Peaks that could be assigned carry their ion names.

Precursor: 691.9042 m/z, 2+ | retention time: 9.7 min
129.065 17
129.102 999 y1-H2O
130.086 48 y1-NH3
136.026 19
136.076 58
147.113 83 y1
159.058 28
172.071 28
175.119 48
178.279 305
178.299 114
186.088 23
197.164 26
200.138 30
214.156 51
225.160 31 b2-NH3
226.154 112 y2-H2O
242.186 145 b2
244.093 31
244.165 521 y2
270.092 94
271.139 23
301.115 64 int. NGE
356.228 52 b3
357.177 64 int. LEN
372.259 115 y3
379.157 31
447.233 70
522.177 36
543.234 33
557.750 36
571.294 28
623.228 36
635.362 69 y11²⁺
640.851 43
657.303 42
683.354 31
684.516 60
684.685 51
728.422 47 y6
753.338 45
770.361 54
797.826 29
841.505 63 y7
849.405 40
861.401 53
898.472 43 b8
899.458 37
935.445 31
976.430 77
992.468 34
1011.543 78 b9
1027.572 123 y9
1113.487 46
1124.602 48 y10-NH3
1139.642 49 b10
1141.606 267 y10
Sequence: LKNGELENIKPK, probability 99%
Modified residues: none | Formula: C61H107N17O19 | Calculated mass: 1381.7929 Da | Backbone bonds with an ion: 9 of 11 | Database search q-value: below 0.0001 | Source protein: Platelet-activating factor acetylhydrolase IB subunit alpha2 (Pafah1b2, Q61206) | Residues: 85-96 | Stretches of unproven order: G4-E5, E7-N8

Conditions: The sample analysed here came from Mus musculus. Conditions of this sample: material: chromatoid body from testis; genotype: Smg6 germ-cell conditional knockout (Ngn3-Cre); extract: DDX4 immunoprecipitation (chromatoid body isolation). Protease: trypsin. Fragmentation was carried out by HCD, with LTQ Orbitrap Elite as the instrument.